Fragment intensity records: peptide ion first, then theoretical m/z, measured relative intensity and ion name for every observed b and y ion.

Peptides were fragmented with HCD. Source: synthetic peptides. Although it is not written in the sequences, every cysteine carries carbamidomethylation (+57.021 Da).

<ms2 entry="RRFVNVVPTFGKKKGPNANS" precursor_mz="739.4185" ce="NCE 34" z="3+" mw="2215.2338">
<mz_array>436.267 386.732 337.198 1345.722 829.504 673.365 687.342 772.458 871.526 815.437 701.409 535.317 765.457 484.793 559.247 608.851 1000.553 1147.622 502.226 637.362 1248.670 106.050</mz_array>
<intensity_array>1.000 0.705 0.379 0.274 0.253 0.221 0.211 0.200 0.200 0.189 0.137 0.126 0.116 0.095 0.084 0.074 0.074 0.063 0.053 0.053 0.053 0.042</intensity_array>
<ion>"b7++" "b6++" "b5++" "y13" "b14++" "y13++" "y7" "b6" "b7" "y8" "b12++" "b9++" "b13++" "b8++" "y6" "b10++" "y10" "y11" "y5" "b11++" "y12" "y1"</ion>
</ms2>

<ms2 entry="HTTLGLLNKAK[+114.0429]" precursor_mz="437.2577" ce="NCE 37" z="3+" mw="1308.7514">
<mz_array>510.267 239.114 623.351 460.288 574.331 332.193 261.156 340.162 453.246 687.415 736.435 227.126 800.499</mz_array>
<intensity_array>1.000 0.550 0.450 0.310 0.310 0.300 0.230 0.220 0.120 0.120 0.050 0.040 0.030</intensity_array>
<ion>"b5" "b2" "b6" "y3" "y4" "y2" "y1" "b3" "b4" "y5" "b7" "b4++" "y6"</ion>
</ms2>

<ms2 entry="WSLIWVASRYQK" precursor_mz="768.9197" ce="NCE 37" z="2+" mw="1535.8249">
<mz_array>1037.553 851.473 752.405 274.119 1150.637 387.203 681.368 1263.721 1350.753 147.113 500.287 519.280 438.235 594.336 275.171 675.880 686.366 1099.605 575.822 785.434</mz_array>
<intensity_array>1.000 0.580 0.500 0.320 0.250 0.170 0.130 0.090 0.090 0.060 0.050 0.050 0.040 0.040 0.020 0.020 0.020 0.020 0.010 0.010</intensity_array>
<ion>"y8" "y7" "y6" "b2" "y9" "b3" "y5" "y10" "y11" "y1" "b4" "y8++" "y3" "y4" "y2" "y11++" "b5" "b9" "y9++" "b6"</ion>
</ms2>

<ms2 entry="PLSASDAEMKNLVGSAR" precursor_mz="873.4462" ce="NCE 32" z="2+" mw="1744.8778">
<mz_array>768.378 298.176 390.210 211.144 716.405 975.540 844.500 1104.583 1175.620 1377.679 824.920 489.278 571.272 1535.748 724.862 1290.647 602.362 175.119 369.213 689.343 771.352 588.314 333.188 456.245 902.392 642.309 1448.716</mz_array>
<intensity_array>1.000 0.552 0.552 0.517 0.517 0.517 0.448 0.448 0.448 0.448 0.310 0.276 0.276 0.276 0.241 0.241 0.207 0.172 0.172 0.172 0.172 0.138 0.069 0.069 0.069 0.034 0.034</intensity_array>
<ion>"y15++" "b3" "y4" "b2" "y7" "y9" "y8" "y10" "y11" "y13" "y16++" "y5" "b6" "y15" "y14++" "y12" "y6" "y1" "b4" "y13++" "b8" "y11++" "y3" "b5" "b9" "b7" "y14"</ion>
</ms2>

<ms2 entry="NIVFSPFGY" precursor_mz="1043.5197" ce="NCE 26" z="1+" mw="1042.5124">
<mz_array>483.224 570.256 327.203 561.303 717.324 228.134 474.271 816.393 386.171 805.424 862.446 658.356</mz_array>
<intensity_array>1.000 0.420 0.220 0.160 0.160 0.120 0.100 0.070 0.040 0.040 0.040 0.020</intensity_array>
<ion>"y4" "y5" "b3" "b5" "y6" "b2" "b4" "y7" "y3" "b7" "b8" "b6"</ion>
</ms2>

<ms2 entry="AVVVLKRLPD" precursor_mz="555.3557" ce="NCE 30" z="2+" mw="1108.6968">
<mz_array>470.303 270.181 741.462 840.530 171.113 420.769 628.378 939.599 231.098 369.250 500.283 519.837 879.614 371.235 766.530 344.182 482.334 440.311 383.769 488.837</mz_array>
<intensity_array>1.000 0.620 0.620 0.530 0.460 0.430 0.420 0.360 0.280 0.250 0.190 0.170 0.150 0.090 0.070 0.050 0.050 0.030 0.020 0.010</intensity_array>
<ion>"y8++" "b3" "y6" "y7" "b2" "y7++" "y5" "y8" "y2" "b4" "y4" "y9++" "b8" "y6++" "b7" "y3" "b5" "b8++" "b7++" "b9++"</ion>
</ms2>

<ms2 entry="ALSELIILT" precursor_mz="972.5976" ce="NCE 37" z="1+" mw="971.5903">
<mz_array>401.203 514.287 185.128 272.160 627.371 233.150 740.455</mz_array>
<intensity_array>1.000 0.860 0.460 0.230 0.180 0.040 0.020</intensity_array>
<ion>"b4" "b5" "b2" "b3" "b6" "y2" "b7"</ion>
</ms2>

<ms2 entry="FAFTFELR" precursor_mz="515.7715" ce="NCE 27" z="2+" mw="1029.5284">
<mz_array>812.430 665.362 219.113 564.314 883.467 406.719 288.203 417.246 366.181 175.119 467.229 333.184</mz_array>
<intensity_array>1.000 0.540 0.530 0.350 0.250 0.130 0.090 0.070 0.060 0.040 0.030 0.010</intensity_array>
<ion>"y6" "y5" "b2" "y4" "y7" "y6++" "y2" "y3" "b3" "y1" "b4" "y5++"</ion>
</ms2>

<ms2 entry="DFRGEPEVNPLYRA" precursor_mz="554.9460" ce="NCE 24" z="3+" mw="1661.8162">
<mz_array>619.356 310.182 831.363 733.399 465.719 930.432 605.268 367.203 522.741 416.185 1044.474 409.219 522.303 351.664 529.785 416.737 571.267 246.156 303.138 787.392</mz_array>
<intensity_array>1.000 0.590 0.530 0.360 0.280 0.250 0.230 0.220 0.210 0.200 0.140 0.120 0.090 0.070 0.050 0.040 0.030 0.020 0.010 0.010</intensity_array>
<ion>"y5" "y5++" "b7" "y6" "b8++" "b8" "b5" "y6++" "b9++" "b7++" "b9" "y3" "y4" "b6++" "y9++" "y7++" "b10++" "y2" "b5++" "b13++"</ion>
</ms2>

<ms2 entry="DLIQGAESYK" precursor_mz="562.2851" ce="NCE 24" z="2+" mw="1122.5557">
<mz_array>782.368 654.309 229.118 448.230 895.452 342.202 391.688 397.208 597.288 470.261 526.251 147.113 310.176 504.772 527.282</mz_array>
<intensity_array>1.000 0.890 0.790 0.580 0.390 0.360 0.090 0.070 0.070 0.060 0.060 0.040 0.030 0.020 0.020</intensity_array>
<ion>"y7" "y6" "b2" "y8++" "y8" "b3" "y7++" "y3" "y5" "b4" "y4" "y1" "y2" "y9++" "b5"</ion>
</ms2>

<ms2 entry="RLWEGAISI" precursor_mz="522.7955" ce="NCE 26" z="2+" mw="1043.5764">
<mz_array>826.457 219.134 713.373 913.489 132.102 457.248 642.336 357.190 332.218 585.314 413.732 456.272 321.672</mz_array>
<intensity_array>1.000 0.760 0.530 0.270 0.180 0.170 0.070 0.060 0.040 0.040 0.030 0.020 0.010</intensity_array>
<ion>"b7" "y2" "b6" "b8" "y1" "b8++" "b5" "b6++" "y3" "b4" "b7++" "b3" "b5++"</ion>
</ms2>